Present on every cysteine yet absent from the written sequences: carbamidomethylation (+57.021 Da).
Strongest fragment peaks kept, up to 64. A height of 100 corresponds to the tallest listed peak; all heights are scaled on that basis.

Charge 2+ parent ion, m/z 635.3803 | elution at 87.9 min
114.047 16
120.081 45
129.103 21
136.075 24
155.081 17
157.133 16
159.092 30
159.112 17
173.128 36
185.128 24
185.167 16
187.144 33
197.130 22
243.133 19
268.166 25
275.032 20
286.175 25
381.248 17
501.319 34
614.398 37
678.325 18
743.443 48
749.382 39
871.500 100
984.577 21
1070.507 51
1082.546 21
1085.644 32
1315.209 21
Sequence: ALTIQEIAALAR
Estimated probability: 0.99
Other possibilities: none in contention
Mods: none | Share of listed intensity explained: 47% | Neutral mass: 1268.746 Da | Order taken from the database: A1-L2, A8-R12
Fragment annotation: {"a2": 157.133, "b2": 185.128, "int EI": 243.133, "b3-H2O": 268.166, "b3": 286.175, "b4-H2O": 381.248, "y5": 501.319, "y6": 614.398, "y7": 743.443, "y8": 871.500, "y9": 984.577, "y10": 1085.644}

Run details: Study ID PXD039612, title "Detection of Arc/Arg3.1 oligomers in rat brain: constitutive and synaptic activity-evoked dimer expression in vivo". The sample comes from Rattus norvegicus. The digestion used trypsin. Fragmentation was carried out by HCD, with Orbitrap Exploris 480 as the instrument.